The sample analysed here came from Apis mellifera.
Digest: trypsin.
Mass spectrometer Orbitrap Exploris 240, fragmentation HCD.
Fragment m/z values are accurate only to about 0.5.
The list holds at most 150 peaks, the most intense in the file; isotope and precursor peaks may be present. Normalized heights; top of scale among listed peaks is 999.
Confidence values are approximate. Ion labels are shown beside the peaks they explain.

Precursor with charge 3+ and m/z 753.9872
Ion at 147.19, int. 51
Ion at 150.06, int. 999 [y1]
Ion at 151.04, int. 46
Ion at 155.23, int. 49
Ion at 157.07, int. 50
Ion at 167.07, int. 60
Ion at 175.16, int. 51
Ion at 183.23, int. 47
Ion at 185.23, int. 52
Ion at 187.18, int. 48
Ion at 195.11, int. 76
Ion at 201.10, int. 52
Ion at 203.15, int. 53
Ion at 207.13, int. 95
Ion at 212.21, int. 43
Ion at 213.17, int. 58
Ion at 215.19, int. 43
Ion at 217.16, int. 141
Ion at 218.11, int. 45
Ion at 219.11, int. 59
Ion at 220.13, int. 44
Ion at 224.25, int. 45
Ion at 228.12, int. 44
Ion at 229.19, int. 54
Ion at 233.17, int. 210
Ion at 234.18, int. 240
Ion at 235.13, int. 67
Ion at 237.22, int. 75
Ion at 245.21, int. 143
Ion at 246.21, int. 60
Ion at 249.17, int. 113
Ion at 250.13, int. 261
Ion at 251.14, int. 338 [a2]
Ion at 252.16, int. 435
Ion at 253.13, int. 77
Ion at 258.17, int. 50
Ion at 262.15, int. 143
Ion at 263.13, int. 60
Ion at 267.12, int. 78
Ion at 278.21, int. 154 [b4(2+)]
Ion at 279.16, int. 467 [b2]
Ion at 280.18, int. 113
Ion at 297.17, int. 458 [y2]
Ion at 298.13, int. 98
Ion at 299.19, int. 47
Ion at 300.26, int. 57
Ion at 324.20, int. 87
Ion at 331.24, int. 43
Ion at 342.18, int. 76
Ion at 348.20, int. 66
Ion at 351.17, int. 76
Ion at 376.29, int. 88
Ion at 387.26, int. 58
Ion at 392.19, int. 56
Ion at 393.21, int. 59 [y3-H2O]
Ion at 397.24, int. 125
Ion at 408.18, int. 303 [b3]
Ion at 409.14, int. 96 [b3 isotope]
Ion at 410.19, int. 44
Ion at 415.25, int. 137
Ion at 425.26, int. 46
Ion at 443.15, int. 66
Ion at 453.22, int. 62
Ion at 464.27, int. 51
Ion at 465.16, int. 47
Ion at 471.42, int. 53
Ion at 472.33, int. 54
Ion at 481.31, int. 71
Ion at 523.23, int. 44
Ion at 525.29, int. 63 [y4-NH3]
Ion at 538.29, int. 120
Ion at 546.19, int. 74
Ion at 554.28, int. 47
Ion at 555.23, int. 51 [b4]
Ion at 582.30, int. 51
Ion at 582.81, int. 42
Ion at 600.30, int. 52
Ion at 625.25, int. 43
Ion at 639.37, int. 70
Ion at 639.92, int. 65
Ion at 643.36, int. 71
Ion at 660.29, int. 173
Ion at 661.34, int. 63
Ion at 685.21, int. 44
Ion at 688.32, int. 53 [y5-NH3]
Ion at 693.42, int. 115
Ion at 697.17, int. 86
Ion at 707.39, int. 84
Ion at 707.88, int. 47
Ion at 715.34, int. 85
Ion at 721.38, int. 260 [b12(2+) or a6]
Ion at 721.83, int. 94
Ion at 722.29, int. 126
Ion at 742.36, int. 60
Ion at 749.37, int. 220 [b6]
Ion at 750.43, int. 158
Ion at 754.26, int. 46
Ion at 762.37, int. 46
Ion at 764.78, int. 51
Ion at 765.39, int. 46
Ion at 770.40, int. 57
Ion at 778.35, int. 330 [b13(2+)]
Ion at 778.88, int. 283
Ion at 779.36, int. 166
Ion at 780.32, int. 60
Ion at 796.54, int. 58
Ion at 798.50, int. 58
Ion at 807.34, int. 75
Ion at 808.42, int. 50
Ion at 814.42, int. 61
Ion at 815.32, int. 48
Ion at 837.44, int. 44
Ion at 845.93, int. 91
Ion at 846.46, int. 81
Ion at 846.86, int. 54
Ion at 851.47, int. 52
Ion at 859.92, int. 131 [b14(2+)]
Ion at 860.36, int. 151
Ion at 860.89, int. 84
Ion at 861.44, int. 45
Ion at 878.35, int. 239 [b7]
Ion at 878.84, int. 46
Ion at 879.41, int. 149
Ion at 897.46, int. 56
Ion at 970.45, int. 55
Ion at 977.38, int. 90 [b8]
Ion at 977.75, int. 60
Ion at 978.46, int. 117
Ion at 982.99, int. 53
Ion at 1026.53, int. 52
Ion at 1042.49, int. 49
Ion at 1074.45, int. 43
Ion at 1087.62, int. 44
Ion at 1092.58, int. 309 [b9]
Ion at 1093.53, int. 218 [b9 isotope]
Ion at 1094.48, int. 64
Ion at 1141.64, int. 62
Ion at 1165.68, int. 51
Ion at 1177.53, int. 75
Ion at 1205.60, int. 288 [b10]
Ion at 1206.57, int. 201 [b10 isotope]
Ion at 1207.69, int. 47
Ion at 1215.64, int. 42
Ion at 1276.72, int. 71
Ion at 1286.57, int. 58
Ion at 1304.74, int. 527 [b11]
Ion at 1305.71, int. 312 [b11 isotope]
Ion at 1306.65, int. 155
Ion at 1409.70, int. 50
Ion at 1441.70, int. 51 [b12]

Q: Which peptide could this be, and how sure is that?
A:
1) YDEFGHEVDLVHNYMNFM	near certain

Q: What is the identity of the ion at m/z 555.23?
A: You are looking at b4 at m/z 555.23, which corresponds to the first 4 residues (YDEF), charge 1+.